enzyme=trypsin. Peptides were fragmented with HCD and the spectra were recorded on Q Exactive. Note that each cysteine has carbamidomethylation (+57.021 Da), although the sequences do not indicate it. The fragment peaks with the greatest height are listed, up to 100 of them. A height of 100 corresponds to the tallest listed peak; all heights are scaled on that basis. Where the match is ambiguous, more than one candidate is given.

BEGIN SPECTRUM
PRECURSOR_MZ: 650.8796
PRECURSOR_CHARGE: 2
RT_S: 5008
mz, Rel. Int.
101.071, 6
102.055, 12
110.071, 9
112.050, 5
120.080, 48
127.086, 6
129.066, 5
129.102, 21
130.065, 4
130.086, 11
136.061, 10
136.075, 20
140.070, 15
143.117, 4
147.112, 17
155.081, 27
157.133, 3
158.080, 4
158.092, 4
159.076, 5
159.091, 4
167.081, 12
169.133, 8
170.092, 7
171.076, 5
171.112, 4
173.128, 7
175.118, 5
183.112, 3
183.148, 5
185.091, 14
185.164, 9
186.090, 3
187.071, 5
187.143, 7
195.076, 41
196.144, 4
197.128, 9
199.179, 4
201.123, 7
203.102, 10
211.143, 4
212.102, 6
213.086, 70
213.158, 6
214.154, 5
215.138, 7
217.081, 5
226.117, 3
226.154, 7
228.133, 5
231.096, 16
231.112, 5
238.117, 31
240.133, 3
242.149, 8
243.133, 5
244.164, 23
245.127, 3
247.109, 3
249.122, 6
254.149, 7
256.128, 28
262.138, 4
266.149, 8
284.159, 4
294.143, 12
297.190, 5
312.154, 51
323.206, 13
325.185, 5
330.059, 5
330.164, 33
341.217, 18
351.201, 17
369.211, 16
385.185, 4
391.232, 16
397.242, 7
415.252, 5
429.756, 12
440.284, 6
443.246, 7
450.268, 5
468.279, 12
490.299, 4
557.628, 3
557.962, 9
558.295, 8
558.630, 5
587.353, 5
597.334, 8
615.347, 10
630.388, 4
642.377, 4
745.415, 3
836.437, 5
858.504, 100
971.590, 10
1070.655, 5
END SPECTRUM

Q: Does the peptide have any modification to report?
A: No modification to report.

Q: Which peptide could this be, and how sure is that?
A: ETVIPGTIVFPK, very strong

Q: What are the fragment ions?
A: 102.055 (a1), 120.080 (imm F), 127.086 (internal PG-CO), 129.102 (y1-H2O), 130.086 (y1-NH3), 147.112 (y1), 155.081 (internal PG), 159.076 (internal GT), 173.128 (internal TV-CO), 183.112 (internal TV-H2O), 183.148 (internal IP-CO), 185.164 (internal VI-CO), 187.143 (internal TI-CO), 197.128 (internal TI-H2O), 201.123 (internal TV), 203.102 (a2), 211.143 (internal IP), 213.086 (b2-H2O), 213.158 (internal VI), 215.138 (internal TI), 226.154 (y2-H2O), 231.096 (b2), 238.117 (internal PGT-H2O), 244.164 (y2), 245.127 (internal FP), 256.128 (internal PGT), 312.154 (b3-H2O), 330.164 (b3), 369.211 (internal IPGT), 391.232 (y3), 415.252 (a4), 429.756 (y8 2+), 443.246 (b4), 468.279 (internal PGTIV), 490.299 (y4), 615.347 (internal PGTIVF), 858.504 (y8), 971.590 (y9), 1070.655 (y10)

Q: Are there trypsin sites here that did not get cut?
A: No missed sites.

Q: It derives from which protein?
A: Bm6179 (Bm6179, A0A0J9XVM0), residues 46 to 57.

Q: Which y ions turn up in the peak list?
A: y1, y2, y3, y4, y8, y9 and y10.